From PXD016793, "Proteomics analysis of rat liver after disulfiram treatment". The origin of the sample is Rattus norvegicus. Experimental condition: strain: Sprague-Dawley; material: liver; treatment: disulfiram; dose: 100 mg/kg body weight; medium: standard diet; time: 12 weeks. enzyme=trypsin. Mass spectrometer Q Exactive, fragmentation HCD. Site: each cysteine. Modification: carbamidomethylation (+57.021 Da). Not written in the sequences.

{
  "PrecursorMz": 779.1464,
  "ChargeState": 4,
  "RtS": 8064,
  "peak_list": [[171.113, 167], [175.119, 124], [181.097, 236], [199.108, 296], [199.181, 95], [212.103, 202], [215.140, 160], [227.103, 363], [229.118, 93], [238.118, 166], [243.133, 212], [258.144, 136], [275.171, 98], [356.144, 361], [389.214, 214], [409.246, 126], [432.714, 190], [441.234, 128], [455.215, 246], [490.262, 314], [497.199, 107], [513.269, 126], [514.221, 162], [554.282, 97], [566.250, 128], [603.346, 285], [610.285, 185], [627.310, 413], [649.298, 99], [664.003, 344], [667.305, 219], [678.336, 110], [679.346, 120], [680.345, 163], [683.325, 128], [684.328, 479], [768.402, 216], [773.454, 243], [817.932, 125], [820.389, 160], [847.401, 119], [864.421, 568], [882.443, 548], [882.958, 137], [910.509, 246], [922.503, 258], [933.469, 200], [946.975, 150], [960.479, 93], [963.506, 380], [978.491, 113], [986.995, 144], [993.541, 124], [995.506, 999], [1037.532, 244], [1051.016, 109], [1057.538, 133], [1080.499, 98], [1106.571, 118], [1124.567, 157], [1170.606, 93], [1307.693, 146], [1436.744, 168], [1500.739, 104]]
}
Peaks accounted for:
y2	275.171
y3	389.214
y4	490.262
y5	603.346
y7	773.454
y8	910.509
y9	1057.538
y11	1307.693
y12	1436.744
y13++	768.402
y14++	817.932
y16++	946.975
y17+++	664.003
b2	212.103
b5	514.221
b6	627.310
b7	684.328
b9	882.443
b10	995.506
b11	1124.567
y2-NH3	258.144
y9-CH4SO	993.541
y17-NH3++	986.995
y18-H2O++	1051.016
b5-NH3	497.199
b6-NH3	610.285
b7-NH3	667.305
b9-H2O	864.421
b10-NH3	978.491
internal-LG	171.113
internal-PT-H2O	181.097
internal-PT	199.108
internal-TL	215.140
internal-EP	227.103
internal-EV	229.118
internal-LE	243.133
internal-EPE	356.144
internal-PTLE	441.234
internal-PEEV	455.215
internal-PSTNL	513.269
internal-PEEVV	554.282
internal-PEEVVE	683.325
Rank 1: NPSTNLGPTLEPEEVVEHLM[+15.9949]HGILTNQK
Reliability: 0.98
Alternative assignments: none found
Mods: oxidation on M20
Error: +2.1 ppm
Bond coverage: 19 of 27
From protein: Estradiol 17-beta-dehydrogenase 11 (Hsd17b11, Q6AYS8)
Position in protein: 228-255
Measured neutral mass: 3112.556 Da
Order not shown by the fragments: N1-P2, S3-N5, P8-T9, H18-L19, G22-I23, Q27-K28